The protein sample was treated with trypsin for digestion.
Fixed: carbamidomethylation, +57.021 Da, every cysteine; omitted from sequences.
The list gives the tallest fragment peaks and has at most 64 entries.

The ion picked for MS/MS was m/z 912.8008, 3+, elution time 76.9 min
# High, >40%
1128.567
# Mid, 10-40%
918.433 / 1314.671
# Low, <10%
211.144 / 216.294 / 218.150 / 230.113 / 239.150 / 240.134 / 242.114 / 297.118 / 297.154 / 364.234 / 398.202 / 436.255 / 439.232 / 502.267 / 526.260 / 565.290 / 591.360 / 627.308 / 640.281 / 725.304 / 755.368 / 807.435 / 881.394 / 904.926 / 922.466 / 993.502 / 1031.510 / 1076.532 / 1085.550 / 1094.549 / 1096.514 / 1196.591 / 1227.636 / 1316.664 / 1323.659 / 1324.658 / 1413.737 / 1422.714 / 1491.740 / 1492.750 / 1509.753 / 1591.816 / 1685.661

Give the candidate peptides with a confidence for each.
LIHGGISEDATTGAVSVPIYQTSTYR
Conf.: 99%

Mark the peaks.
211.144 = internal PI | 230.113 = internal QT | 364.234 = b_3 | 439.232 = y_3 | 502.267 = internal PIYQ | 526.260 = y_4 | 591.360 = b_6 | 627.308 = y_5 | 755.368 = y_6 | 807.435 = b_8 | 918.433 = y_7 | 922.466 = b_9 | 993.502 = b_10 | 1031.510 = y_8 | 1076.532 = b_11-H2O | 1094.549 = b_11 | 1128.567 = y_9 | 1227.636 = y_10 | 1314.671 = y_11 | 1323.659 = b_14 | 1324.658 = b_14 13C | 1413.737 = y_12 | 1422.714 = b_15 | 1491.740 = b_16-H2O | 1509.753 = b_16

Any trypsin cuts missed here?
The peptide contains none.

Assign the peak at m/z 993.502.
At m/z 993.502 the ion is b_10, which denotes the first 10 residues (LIHGGISEDA), charge 1+.

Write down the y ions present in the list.
y3, y4, y5, y6, y7, y8, y9, y10, y11 and y12.